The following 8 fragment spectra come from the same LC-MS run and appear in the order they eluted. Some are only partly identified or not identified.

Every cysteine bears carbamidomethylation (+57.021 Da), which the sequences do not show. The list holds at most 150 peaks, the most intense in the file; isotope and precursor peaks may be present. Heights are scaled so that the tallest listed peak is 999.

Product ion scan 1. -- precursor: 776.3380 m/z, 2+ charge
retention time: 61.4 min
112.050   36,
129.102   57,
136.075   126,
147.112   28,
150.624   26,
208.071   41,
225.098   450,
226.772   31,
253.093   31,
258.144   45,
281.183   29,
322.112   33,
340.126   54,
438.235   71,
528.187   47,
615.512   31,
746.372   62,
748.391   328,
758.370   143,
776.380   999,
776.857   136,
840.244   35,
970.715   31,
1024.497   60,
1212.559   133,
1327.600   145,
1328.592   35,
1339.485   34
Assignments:
147.112	y(1) +K
438.235	y(3) +YQ
1024.497	y(8)
1212.559	y(10) +GM
225.098	b(2) +SH
340.126	b(3) +D
528.187	b(5) +GM
129.102	y(1)-H2O
258.144	y(2)-NH3
322.112	b(3)-H2O
253.093	internal HD
136.075	Imm-Y
Best candidate: SHDGMTEENLYQK
Assignment confidence: 0.90
Other contenders: none in contention
Modifications: none
Molecular formula: C64H98N18O25S
Precursor error: -3.7 ppm
Matched intensity: 35%
Bonds covered: 5 of 12
Termini: one end was not made by the enzyme

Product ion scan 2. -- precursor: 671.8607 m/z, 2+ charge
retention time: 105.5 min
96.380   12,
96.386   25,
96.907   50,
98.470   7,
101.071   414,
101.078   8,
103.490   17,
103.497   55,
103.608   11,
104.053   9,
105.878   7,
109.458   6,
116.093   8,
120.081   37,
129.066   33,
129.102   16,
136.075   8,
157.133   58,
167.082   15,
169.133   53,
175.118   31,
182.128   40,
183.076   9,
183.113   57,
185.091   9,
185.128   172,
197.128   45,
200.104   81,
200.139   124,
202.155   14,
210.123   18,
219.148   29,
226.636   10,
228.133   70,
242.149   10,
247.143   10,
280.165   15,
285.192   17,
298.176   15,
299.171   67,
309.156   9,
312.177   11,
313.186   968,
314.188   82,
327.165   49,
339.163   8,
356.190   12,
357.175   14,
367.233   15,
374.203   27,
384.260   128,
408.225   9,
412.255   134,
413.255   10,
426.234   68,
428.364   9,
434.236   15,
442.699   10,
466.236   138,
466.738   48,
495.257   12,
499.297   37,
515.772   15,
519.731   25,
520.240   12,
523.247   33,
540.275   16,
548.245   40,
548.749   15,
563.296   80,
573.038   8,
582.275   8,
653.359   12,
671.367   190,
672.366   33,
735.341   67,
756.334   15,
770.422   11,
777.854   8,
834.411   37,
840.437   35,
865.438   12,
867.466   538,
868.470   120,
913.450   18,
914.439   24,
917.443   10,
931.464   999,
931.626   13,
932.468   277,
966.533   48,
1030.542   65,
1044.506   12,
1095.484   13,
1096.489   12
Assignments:
175.118	y(1) +R
735.341	y(7)
834.411	y(8) +V
931.464	y(9) +P
466.236	y(9)++
515.772	y(10)++ +V
185.128	b(2) +IA
313.186	b(3) +Q
412.255	b(4) +V
867.466	y(9)-CH4SO
913.450	y(9)-H2O
914.439	y(9)-NH3
434.236	y(9)-CH4SO++
966.533	y(10)-CH4SO
157.133	a(2)
285.192	a(3)
384.260	a(4)
169.133	internal VP-CO
197.128	internal VP
200.104	internal AQ
200.139	internal QV-CO
228.133	internal QV
299.171	internal AQV
357.175	internal VGD[Methyl]A
101.071	Imm-Q
104.053	Imm-M
314.188	b(3) 13C
413.255	b(4) 13C
466.738	y(9)++ 13C
868.470	y(9)-CH4SO 13C
932.468	y(9) 13C
Best candidate: IAQVPVGD[Methyl]AM[Oxidation]VGR
Assignment confidence: 0.55
Other contenders: IAQVPVGDAM[Oxidation]VGR[Methyl] 0.20

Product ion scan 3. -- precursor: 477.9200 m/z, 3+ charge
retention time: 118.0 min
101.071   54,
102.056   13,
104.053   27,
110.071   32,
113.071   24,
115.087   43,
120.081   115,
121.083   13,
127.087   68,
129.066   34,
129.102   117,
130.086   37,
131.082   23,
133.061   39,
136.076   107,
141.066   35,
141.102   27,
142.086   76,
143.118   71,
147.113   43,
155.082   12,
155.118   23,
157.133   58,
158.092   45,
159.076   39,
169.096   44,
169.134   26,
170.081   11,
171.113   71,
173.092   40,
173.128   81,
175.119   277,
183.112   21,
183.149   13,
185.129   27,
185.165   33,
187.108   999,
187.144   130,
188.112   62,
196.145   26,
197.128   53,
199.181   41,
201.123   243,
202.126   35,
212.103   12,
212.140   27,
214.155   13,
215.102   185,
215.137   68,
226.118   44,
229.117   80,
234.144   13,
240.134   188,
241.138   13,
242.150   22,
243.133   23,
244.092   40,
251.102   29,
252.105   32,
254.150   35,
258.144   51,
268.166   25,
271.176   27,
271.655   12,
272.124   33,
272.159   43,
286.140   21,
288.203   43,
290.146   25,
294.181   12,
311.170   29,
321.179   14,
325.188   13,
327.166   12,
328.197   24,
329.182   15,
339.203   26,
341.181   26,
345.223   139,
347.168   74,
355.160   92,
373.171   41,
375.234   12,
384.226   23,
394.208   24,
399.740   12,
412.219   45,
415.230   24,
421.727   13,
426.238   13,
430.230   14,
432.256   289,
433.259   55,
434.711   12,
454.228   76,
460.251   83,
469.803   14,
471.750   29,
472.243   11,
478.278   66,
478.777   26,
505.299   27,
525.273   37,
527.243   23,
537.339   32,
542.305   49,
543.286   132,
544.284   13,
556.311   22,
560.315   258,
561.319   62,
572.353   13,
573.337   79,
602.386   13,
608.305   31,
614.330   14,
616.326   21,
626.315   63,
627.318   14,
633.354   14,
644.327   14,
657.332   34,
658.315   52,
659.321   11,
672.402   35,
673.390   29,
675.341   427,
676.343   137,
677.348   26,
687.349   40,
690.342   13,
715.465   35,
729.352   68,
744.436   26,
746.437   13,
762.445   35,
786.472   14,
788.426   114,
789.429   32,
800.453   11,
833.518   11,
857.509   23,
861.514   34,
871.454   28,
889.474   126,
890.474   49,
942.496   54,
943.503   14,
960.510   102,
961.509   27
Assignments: none
Best candidate: unidentified

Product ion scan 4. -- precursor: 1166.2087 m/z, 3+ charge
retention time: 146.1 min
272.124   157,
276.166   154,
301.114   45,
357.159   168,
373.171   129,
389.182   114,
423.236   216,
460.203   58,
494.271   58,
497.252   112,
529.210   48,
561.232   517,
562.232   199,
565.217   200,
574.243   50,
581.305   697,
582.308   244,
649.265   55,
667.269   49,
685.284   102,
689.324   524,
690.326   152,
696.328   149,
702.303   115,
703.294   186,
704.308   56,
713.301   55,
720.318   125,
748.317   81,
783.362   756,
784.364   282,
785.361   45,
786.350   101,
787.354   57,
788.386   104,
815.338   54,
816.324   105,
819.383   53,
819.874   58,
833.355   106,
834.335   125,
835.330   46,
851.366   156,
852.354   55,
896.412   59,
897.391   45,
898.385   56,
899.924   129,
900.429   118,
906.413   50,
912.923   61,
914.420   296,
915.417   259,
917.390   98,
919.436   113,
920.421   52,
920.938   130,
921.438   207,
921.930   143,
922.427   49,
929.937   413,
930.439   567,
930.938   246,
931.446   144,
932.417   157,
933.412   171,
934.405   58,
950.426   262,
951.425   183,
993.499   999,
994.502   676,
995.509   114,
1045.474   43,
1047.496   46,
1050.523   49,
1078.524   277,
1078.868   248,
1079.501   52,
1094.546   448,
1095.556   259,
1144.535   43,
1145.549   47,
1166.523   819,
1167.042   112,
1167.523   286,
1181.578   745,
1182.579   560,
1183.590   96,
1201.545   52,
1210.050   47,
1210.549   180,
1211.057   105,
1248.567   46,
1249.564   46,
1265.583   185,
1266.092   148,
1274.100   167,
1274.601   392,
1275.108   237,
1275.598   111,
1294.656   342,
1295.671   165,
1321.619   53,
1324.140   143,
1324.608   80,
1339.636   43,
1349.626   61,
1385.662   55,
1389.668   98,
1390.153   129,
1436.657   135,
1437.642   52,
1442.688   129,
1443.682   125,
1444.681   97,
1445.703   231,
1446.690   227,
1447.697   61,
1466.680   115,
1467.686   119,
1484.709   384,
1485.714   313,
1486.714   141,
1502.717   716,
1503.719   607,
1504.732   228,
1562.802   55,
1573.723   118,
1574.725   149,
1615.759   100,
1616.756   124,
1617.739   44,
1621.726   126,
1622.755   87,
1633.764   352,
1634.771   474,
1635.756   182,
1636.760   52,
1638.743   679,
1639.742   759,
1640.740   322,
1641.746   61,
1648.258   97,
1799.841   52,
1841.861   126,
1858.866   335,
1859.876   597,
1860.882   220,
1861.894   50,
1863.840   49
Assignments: none
Best candidate: no confident match

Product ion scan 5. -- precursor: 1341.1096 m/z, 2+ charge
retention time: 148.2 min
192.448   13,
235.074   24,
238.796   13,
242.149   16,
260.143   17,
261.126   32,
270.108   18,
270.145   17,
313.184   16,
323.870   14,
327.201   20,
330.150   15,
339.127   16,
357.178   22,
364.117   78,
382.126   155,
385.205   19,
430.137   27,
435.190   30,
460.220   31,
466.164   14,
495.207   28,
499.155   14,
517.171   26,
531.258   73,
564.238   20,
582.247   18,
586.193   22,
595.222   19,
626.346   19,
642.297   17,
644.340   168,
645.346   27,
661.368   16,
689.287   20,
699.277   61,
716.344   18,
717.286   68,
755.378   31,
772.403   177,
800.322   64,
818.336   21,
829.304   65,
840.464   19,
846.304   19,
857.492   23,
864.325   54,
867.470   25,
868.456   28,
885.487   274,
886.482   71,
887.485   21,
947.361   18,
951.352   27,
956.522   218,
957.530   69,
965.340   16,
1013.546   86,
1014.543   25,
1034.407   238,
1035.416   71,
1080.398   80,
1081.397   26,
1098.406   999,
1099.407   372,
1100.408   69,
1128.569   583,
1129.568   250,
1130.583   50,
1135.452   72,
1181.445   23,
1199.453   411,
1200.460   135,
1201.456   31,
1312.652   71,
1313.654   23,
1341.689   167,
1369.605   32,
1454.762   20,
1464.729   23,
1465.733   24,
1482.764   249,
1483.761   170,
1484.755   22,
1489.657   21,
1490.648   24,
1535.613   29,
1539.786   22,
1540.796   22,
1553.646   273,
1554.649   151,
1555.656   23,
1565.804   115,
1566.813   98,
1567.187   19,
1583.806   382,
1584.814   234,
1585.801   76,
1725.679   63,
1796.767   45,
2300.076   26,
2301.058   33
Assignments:
382.126	y(3) +M[Oxidation]SE
495.207	y(4) +L
582.247	y(5) +S
829.304	y(7) +CS
1098.406	y(10) +PGD
1199.453	y(11) +T
1553.646	y(15)
1725.679	y(17) +GD
260.143	b(2) +MK
460.220	b(4) +EA
531.258	b(5) +A
644.340	b(6) +L
772.403	b(7) +Q
885.487	b(8) +I
956.522	b(9) +A
1013.546	b(10) +G
1128.569	b(11) +D
1312.652	b(13) +PS
1482.764	b(15) +GI
1583.806	b(16) +T
2300.076	b(23)
364.117	y(3)-H2O
564.238	y(5)-H2O
1034.407	y(10)-CH4SO
1080.398	y(10)-H2O
1135.452	y(11)-CH4SO
1181.445	y(11)-H2O
1535.613	y(15)-H2O
755.378	b(7)-NH3
867.470	b(8)-H2O
868.456	b(8)-NH3
1464.729	b(15)-H2O
1465.733	b(15)-NH3
1565.804	b(16)-H2O
857.492	a(8)
1454.762	a(15)
235.074	internal M[Oxidation]S
242.149	internal LQ
261.126	internal LM[Oxidation]
270.108	internal GDP
313.184	internal ALQ
357.178	internal IAGD
385.205	internal EAAL
430.137	internal PGDC
435.190	internal SSLM[Oxidation]
517.171	internal PGDCS
645.346	b(6) 13C
886.482	b(8) 13C
887.485	b(8) 13C2
957.530	b(9) 13C
1014.543	b(10) 13C
1035.416	y(10)-CH4SO 13C
1081.397	y(10)-H2O 13C
1099.407	y(10) 13C
1100.408	y(10) 13C2
1129.568	b(11) 13C
1200.460	y(11) 13C
1201.456	y(11) 13C2
1313.654	b(13) 13C
1483.761	b(15) 13C
1484.755	b(15) 13C2
1554.649	y(15) 13C
1555.656	y(15) 13C2
1566.813	b(16)-H2O 13C
1584.814	b(16) 13C
Best candidate: MKEAALQIAGDPSGITPGDCSSLM[Oxidation]SE
Assignment confidence: 0.99
Other contenders: none in contention
Modifications: oxidation on M24
Molecular formula: C109H181N29O43S3
Precursor error: +0.6 ppm
Matched intensity: 86%
Bonds covered: 16 of 25
Termini: one end was not made by the enzyme

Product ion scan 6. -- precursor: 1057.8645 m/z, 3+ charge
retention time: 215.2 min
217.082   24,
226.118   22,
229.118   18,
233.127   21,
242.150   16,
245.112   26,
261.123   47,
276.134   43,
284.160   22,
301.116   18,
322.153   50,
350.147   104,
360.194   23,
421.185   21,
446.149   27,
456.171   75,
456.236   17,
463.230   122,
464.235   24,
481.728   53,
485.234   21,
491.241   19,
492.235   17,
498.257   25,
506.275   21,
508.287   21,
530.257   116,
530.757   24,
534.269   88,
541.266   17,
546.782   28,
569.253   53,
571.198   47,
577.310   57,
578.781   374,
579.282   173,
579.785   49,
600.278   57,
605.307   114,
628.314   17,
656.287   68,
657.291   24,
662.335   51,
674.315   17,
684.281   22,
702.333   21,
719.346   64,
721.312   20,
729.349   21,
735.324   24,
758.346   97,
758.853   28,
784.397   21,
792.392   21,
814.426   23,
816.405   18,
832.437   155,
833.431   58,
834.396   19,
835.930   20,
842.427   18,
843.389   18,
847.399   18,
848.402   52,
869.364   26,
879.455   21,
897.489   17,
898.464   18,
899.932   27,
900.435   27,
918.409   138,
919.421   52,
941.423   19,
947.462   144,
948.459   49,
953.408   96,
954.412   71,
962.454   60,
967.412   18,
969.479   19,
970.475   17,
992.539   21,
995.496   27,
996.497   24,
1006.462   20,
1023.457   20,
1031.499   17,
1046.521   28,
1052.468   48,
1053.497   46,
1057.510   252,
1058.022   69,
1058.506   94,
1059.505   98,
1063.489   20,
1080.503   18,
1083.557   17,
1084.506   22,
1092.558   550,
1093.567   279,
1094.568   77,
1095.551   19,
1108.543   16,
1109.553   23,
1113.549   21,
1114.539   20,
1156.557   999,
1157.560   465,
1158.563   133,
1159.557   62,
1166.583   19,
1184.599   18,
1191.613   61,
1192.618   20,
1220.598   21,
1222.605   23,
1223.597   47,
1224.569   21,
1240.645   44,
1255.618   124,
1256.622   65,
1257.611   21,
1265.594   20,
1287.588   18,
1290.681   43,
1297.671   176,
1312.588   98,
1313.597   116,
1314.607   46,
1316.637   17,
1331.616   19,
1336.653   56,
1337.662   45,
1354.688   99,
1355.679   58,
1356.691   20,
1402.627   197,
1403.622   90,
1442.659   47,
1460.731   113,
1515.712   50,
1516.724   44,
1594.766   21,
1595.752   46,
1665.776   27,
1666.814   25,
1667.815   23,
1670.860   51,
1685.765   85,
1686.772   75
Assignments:
421.185	y(3) +N[Deamidated]MR
350.147	b(2) +YW
463.230	b(3) +L
534.269	b(4) +A
605.307	b(5) +A
662.335	b(6) +G
719.346	b(7) +G
832.437	b(8) +I
947.462	b(9) +D
1287.588	b(12) +PDQ
1223.597	y(11)-NH3
814.426	b(8)-H2O
322.153	a(2)
506.275	a(4)
577.310	a(5)
464.235	b(3) 13C
948.459	b(9) 13C
Best candidate: YWLAAGGIDPDQEISTIVVPPPQMVAN[Deamidated]MR picked at isotope +2
Assignment confidence: 0.55
Other contenders: YWLAAGGIDPDQEISTIVVPPPQ[Deamidated]MVANMR picked at isotope +2 0.15; YWLAAGGIDPDQEISTIVVPPPQMVANMR picked at isotope +3 0.05

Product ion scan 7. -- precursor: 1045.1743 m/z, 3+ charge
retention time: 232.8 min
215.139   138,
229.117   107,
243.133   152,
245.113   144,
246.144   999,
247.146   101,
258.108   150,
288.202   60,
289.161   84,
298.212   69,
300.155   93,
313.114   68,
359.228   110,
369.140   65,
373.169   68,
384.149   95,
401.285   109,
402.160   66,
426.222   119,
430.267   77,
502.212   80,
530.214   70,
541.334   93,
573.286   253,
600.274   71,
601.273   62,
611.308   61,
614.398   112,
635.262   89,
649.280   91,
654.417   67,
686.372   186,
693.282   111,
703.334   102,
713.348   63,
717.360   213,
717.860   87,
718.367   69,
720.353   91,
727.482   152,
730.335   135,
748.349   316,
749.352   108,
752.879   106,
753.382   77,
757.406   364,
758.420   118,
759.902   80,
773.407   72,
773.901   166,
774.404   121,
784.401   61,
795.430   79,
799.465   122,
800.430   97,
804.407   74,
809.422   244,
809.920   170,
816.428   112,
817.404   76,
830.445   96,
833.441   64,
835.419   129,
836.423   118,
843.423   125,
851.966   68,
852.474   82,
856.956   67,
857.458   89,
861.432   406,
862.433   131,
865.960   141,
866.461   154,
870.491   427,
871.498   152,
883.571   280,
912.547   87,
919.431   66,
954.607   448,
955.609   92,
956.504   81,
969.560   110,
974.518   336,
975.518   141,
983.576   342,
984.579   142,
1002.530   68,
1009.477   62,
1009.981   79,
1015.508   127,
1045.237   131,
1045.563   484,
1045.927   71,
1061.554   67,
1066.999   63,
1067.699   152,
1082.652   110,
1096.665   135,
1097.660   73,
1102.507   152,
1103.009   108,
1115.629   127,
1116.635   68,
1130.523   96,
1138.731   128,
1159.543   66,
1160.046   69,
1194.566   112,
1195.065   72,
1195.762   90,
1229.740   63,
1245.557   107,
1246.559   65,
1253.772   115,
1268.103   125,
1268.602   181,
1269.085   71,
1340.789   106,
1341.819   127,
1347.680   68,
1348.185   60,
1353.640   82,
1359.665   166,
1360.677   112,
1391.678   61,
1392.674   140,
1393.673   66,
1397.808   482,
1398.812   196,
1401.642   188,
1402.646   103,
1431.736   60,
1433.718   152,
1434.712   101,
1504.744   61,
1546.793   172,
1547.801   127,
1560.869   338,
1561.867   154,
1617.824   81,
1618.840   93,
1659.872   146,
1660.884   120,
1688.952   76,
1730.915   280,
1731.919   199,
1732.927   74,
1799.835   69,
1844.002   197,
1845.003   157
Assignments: none
Best candidate: no peptide assigned

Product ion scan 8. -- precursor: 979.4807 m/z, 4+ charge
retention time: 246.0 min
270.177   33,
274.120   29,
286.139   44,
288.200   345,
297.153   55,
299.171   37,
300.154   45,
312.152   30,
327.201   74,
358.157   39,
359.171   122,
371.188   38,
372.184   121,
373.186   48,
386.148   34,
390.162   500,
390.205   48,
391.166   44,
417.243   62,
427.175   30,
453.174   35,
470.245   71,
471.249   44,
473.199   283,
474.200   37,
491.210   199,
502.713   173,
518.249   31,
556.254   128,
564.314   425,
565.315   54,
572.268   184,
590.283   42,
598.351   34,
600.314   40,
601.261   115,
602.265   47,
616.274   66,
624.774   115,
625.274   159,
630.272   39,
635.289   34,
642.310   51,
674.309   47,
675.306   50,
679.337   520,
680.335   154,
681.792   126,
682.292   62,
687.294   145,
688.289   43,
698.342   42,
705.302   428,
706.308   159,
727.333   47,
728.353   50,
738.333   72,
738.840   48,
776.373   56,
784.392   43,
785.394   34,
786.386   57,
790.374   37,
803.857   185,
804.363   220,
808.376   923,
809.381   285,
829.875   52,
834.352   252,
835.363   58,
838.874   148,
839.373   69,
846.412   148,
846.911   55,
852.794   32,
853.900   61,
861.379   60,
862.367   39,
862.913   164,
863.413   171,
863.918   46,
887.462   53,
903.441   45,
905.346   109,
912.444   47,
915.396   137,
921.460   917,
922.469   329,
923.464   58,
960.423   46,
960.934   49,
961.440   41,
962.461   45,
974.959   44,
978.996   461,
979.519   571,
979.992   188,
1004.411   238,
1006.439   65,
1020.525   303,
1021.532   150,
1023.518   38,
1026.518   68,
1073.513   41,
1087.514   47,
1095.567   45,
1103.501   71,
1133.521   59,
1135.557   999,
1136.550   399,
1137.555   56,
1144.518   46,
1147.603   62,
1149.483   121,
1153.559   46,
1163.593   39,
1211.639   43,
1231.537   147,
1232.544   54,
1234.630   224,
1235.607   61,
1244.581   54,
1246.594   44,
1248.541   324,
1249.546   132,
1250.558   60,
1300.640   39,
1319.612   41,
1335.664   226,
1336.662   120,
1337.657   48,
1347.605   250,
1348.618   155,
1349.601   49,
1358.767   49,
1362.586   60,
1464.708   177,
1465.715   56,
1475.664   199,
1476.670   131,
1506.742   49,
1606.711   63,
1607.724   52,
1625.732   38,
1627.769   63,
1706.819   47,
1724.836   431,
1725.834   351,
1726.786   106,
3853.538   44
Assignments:
288.200	y(2) +IR
417.243	y(3) +E
564.314	y(4) +F
679.337	y(5) +D
808.376	y(6) +E
921.460	y(7) +L
1020.525	y(8) +V
1135.557	y(9) +D
1234.630	y(10) +V
1335.664	y(11) +T
1464.708	y(12) +E
1627.769	y(13) +Y
1724.836	y(14) +P
862.913	y(14)++
912.444	y(15)++ +V
470.245	b(4)
630.272	b(5) +C
687.294	b(6) +G
834.352	b(7) +F
1149.483	b(10) +SNN
1248.541	b(11) +V
1347.605	b(12) +V
1475.664	b(13) +Q
1606.711	b(14) +M
790.374	y(6)-H2O
903.441	y(7)-H2O
1706.819	y(14)-H2O
853.900	y(14)-H2O++
1231.537	b(11)-NH3
1319.612	a(12)
974.959	precursor-NH3++++
270.177	internal LGV
327.201	internal VVQ
358.157	internal LED
359.171	internal VQM
372.184	internal NSLG
373.186	internal QML
386.148	internal PQC
390.162	internal PYE
491.210	internal PYET
705.302	internal PYETVD
391.166	internal PYE 13C
471.249	b(4) 13C
565.315	y(4) 13C
680.335	y(5) 13C
706.308	internal PYETVD 13C
809.381	y(6) 13C
835.363	b(7) 13C
863.413	y(14)++ 13C
863.918	y(14)++ 13C2
922.469	y(7) 13C
923.464	y(7) 13C2
1021.532	y(8) 13C
1232.544	b(11)-NH3 13C
1249.546	b(11) 13C
1250.558	b(11) 13C2
1336.662	y(11) 13C
1337.657	y(11) 13C2
1348.618	b(12) 13C
1465.715	y(12) 13C
1476.670	b(13) 13C
1607.724	b(14) 13C
1725.834	y(14) 13C
Best candidate: LMPQCGFSNNVVQMLNSLGVPYETVDVLEDFEIR picked at isotope +1
Assignment confidence: 0.95
Other contenders: none in contention
Modifications: only the fixed ones
Molecular formula: C172H269N43O55S3
Matched intensity: 62%
Bonds covered: 23 of 33

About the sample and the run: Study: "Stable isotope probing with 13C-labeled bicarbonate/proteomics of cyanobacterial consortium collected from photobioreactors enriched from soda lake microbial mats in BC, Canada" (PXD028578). Sample origin: Phormidium sp. OSCR. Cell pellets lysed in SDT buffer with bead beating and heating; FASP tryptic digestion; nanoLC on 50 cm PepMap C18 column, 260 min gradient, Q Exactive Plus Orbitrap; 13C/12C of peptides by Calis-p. Digestion of the proteins employed trypsin. Fragmented by HCD.